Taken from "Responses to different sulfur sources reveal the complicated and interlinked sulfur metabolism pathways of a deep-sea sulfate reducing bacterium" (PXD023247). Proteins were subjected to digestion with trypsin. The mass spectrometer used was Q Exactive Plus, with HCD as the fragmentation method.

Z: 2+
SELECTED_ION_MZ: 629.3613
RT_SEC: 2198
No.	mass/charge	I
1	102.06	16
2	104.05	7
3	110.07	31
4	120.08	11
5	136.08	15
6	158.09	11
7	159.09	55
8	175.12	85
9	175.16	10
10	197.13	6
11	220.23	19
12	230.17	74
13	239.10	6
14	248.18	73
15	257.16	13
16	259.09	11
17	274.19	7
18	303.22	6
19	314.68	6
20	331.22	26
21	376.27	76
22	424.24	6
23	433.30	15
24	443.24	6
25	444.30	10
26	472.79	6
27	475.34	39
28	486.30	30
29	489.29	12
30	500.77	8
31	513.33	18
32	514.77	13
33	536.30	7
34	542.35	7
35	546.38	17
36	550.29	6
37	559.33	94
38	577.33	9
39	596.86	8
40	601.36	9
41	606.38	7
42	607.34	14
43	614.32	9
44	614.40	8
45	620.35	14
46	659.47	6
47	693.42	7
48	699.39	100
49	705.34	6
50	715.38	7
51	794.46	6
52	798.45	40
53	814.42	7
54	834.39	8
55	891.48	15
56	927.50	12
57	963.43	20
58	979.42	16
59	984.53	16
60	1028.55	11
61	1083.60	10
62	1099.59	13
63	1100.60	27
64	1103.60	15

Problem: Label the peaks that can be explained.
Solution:
y1 +R	175.12
y2 +V	274.19
y5^2 +PAW	314.68
y6 +A	699.39
y7 +D	814.42
y8 +L	927.50
b1 +(+229.16)-T	331.22
b2 +L	444.30
b3 +D	559.33
b6 +APA	798.45
b7 +W	984.53
b8 +V	1083.60
y1-17	158.09
y2-17	257.16
y3-17	443.24
a1	303.22
precursor-18^2	620.35
immonium W	159.09
tag ion	230.17

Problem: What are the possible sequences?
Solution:
1. (+229.16)-TLDAPAWVR (99%)
Probable co-eluting peptide: (+229.16)-NM(+15.99)TEEEITSMVK(+229.16) [z=3] - y1 376.27, y2 475.34, y3 606.38, y4 693.42, y5 794.46, b6 979.42